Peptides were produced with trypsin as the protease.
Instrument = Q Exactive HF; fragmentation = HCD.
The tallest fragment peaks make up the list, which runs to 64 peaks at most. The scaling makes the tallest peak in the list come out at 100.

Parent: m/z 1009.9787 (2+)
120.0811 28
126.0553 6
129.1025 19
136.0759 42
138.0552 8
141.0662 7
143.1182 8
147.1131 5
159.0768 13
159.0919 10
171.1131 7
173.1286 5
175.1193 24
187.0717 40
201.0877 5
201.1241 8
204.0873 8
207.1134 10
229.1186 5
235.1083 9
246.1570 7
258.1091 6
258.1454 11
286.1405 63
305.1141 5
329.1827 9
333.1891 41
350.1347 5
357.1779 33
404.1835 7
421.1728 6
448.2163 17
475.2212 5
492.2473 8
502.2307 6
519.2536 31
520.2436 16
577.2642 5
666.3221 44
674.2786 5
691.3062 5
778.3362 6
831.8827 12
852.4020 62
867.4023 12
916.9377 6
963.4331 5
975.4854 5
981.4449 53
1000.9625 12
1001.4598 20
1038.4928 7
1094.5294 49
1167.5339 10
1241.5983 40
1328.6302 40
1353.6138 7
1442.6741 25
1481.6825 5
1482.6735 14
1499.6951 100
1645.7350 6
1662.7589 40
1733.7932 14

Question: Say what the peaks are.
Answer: 175.1193 -> y1, 246.1570 -> y2, 333.1891 -> y3, 448.2163 -> y4, 519.2536 -> y5, 666.3221 -> y6, 852.4020 -> y7, 981.4449 -> y8, 1094.5294 -> y9, 1241.5983 -> y10, 1328.6302 -> y11, 1442.6741 -> y12, 1499.6951 -> y13, 1662.7589 -> y14, 831.8827 -> y14^2, 1733.7932 -> y15, 867.4023 -> y15^2, 916.9377 -> y16^2, 187.0717 -> b2, 286.1405 -> b3, 357.1779 -> b4, 520.2436 -> b5, 577.2642 -> b6, 691.3062 -> b7, 778.3362 -> b8, 1038.4928 -> b10, 1167.5339 -> b11, 1353.6138 -> b12, 963.4331 -> y8-H2O, 1481.6825 -> y13-H2O, 1645.7350 -> y14-NH3, 502.2307 -> b5-H2O, 674.2786 -> b7-NH3, 1482.6735 -> b13-H2O, 159.0768 -> a2, 258.1454 -> a3, 329.1827 -> a4, 492.2473 -> a5, 1000.9625 -> p-H2O^2, 1001.4598 -> p-NH3^2, 143.1182 -> int. VA-CO, 171.1131 -> int. VA, 201.1241 -> int. EV-CO, 207.1134 -> int. AY-CO, 229.1186 -> int. EV, 235.1083 -> int. AY, 421.1728 -> int. FADS, 120.0811 -> imm. F, 136.0759 -> imm. Y, 159.0919 -> imm. W

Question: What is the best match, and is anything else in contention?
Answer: GEVAYGNSFLEWFADSAR (0.99)

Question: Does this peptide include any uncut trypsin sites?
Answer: No missed cleavages.

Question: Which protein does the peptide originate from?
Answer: Succinate-semialdehyde dehydrogenase, mitochondrial (A0A8R1WP59), residues 131 to 148.

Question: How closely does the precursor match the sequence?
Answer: m/z calculated: 1009.9658. Resulting error: +12.8 ppm.